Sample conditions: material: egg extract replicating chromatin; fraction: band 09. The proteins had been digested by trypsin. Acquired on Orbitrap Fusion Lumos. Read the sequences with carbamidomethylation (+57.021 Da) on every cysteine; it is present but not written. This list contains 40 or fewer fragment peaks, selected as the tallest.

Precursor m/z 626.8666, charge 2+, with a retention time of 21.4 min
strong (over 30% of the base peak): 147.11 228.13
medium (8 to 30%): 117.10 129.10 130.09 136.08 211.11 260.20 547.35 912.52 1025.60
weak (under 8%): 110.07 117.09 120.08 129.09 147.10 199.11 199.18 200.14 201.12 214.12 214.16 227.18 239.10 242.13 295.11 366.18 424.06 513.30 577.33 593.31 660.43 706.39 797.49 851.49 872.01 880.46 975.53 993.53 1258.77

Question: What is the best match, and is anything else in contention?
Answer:
1) VQIDHISSLIK, firm

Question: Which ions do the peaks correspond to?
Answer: 147.11 y1, 260.20 y2, 547.35 y5, 660.43 y6, 797.49 y7, 912.52 y8, 1025.60 y9, 513.30 y9++, 577.33 y10++, 228.13 b2, 593.31 b5, 706.39 b6, 880.46 b8, 993.53 b9, 129.10 y1-H2O, 130.09 y1-NH3, 211.11 b2-NH3, 975.53 b9-H2O, 200.14 a2, 199.18 int(LI-CO), 201.12 int(IS), 227.18 int(LI), 366.18 int(IDH), 110.07 imm. H

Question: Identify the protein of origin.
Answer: PCI domain-containing protein (psmd11.L, A0A974BWF1), residues 345 to 355; it is shared, with other genes numbering 1.

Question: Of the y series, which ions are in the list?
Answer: y1, y2, y5, y6, y7, y8, y9 and y10.

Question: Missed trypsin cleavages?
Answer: Missed sites: 0.